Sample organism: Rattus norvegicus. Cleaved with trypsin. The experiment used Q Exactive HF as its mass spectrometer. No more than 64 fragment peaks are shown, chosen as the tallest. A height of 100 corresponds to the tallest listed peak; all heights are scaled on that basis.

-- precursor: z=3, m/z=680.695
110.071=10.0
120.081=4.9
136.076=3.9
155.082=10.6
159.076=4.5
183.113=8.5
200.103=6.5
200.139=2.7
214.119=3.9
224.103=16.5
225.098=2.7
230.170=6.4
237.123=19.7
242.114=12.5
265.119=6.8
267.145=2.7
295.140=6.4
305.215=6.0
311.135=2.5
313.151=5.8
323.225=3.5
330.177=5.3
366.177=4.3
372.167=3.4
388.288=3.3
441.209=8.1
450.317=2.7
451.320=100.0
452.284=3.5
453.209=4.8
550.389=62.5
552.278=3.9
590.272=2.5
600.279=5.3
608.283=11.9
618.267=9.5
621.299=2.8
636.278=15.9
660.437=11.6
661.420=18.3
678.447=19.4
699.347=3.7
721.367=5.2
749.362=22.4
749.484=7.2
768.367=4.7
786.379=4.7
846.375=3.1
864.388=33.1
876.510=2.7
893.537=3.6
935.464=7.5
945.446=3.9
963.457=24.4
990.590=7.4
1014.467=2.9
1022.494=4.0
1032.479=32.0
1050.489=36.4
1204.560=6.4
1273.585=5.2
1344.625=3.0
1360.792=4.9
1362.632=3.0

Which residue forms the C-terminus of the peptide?
K, that is, lysine.

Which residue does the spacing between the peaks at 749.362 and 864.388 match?
With a residue mass of 115.027, aspartate (D) matches the gap of 115.026.

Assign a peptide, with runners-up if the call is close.
TYFSHIDVSPGSAQVK(+304.21)
Match probability: 99%

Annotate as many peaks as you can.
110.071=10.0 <immonium H>
120.081=4.9 <immonium F>
136.076=3.9 <immonium Y>
155.082=10.6 <int(PG)>
159.076=4.5 <int(SA)>
183.113=8.5 <none>
200.103=6.5 <int(AQ)>
200.139=2.7 <none>
214.119=3.9 <none>
224.103=16.5 <int(SPG-H2O)>
225.098=2.7 <int(SH)>
230.170=6.4 <none>
237.123=19.7 <a2>
242.114=12.5 <int(SPG)>
265.119=6.8 <b2>
267.145=2.7 <none>
295.140=6.4 <none>
305.215=6.0 <tag ion>
311.135=2.5 <none>
313.151=5.8 <int(PGSA)>
323.225=3.5 <none>
330.177=5.3 <none>
366.177=4.3 <b6-H2O 2+>
372.167=3.4 <int(FSH)>
388.288=3.3 <none>
441.209=8.1 <int(PGSAQ)>
450.317=2.7 <none>
451.320=100.0 <y1>
452.284=3.5 <none>
453.209=4.8 <int(SHID)>
550.389=62.5 <y2>
552.278=3.9 <none>
590.272=2.5 <none>
600.279=5.3 <none>
608.283=11.9 <a5>
618.267=9.5 <b5-H2O>
621.299=2.8 <none>
636.278=15.9 <b5>
660.437=11.6 <y3-H2O>
661.420=18.3 <y3-NH3>
678.447=19.4 <y3>
699.347=3.7 <none>
721.367=5.2 <a6>
749.362=22.4 <b6>
749.484=7.2 <y4>
768.367=4.7 <none>
786.379=4.7 <b15-H2O 2+>
846.375=3.1 <b7-H2O>
864.388=33.1 <b7>
876.510=2.7 <y6-NH3>
893.537=3.6 <y6>
935.464=7.5 <a8>
945.446=3.9 <b8-H2O>
963.457=24.4 <b8>
990.590=7.4 <y7>
1014.467=2.9 <none>
1022.494=4.0 <a9>
1032.479=32.0 <b9-H2O>
1050.489=36.4 <b9>
1204.560=6.4 <b11>
1273.585=5.2 <b12-H2O>
1344.625=3.0 <b13-H2O>
1360.792=4.9 <none>
1362.632=3.0 <b13>

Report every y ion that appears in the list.
y1, y2, y3, y4, y6 and y7.